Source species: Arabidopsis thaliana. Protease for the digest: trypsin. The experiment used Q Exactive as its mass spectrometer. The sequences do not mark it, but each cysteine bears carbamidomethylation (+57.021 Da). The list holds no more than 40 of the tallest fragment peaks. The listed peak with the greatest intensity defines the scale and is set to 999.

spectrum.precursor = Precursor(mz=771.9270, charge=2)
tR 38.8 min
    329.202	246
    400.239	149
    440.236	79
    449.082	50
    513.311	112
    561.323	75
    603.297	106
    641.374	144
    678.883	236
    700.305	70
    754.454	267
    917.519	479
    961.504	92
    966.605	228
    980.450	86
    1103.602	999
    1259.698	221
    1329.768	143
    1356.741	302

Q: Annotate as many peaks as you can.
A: 513.311 y5; 641.374 y6; 754.454 y7; 917.519 y8; 1103.602 y9; 1259.698 y11; 1356.741 y12; 678.883 y12^2+

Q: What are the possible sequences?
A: VSPGVWYLQLAPGR
Certainty: secure

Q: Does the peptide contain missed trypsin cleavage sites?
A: No missed sites.

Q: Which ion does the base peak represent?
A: Peak at m/z 1103.602, assigned y9: the last 9 residues (WYLQLAPGR), charge 1+.